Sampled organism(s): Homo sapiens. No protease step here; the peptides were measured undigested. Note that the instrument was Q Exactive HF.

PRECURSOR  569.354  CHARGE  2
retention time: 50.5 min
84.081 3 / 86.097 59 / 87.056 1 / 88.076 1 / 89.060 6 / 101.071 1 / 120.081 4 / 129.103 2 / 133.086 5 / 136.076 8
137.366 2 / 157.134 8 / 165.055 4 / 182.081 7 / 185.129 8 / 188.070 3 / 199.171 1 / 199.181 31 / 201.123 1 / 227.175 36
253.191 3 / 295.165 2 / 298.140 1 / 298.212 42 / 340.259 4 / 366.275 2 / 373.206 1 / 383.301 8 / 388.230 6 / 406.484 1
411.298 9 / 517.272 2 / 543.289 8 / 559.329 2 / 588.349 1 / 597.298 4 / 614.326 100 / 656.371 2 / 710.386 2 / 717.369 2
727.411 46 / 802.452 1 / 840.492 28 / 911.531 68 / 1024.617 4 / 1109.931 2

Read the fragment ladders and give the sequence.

The precursor has m/z 569.354 and charge 2+, which gives a neutral mass of 1136.693 Da.

Beginning at water plus a proton (19.018), read the y ions from the C-terminus:
y? 388.230: +369.212 = unidentified residues
y? 517.272: +129.042 = E
y? 614.326: +97.054 = P
y? 727.411: +113.085 = L/I
y? 840.492: +113.081 = L/I
y? 911.531: +71.039 = A
y? 1024.617: +113.086 = L/I
From: last y ion; to: whole peptide (MH+); difference: 113.08 = L/I

b series, read from the N-terminus, beginning at a proton (1.007):
b2 227.175: +226.168 = maybe L/I + L/I
b3 298.212: +71.037 = A
b4 411.298: +113.086 = L/I

That gives LLALLPE[gap 369.212]; these steps do not settle the rest. Leu and Ile weigh the same, so both are written L.

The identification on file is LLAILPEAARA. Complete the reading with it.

AARA weighs 369.212, for the gap of 369.212.
Calculated mass 1136.692 Da; observed 1136.693 Da.

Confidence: near certain
Peak identities:
  86.097 L/I immonium
  157.134 LA-CO internal
  185.129 LA internal
  199.181 a2
  227.175 b2
  298.140 PEA internal
  298.212 b3
  383.301 a4
  388.230 y4
  411.298 b4
  517.272 y5
  597.298 y6-NH3
  614.326 y6
  710.386 y7-NH3
  727.411 y7
  840.492 y8
  911.531 y9
  1024.617 y10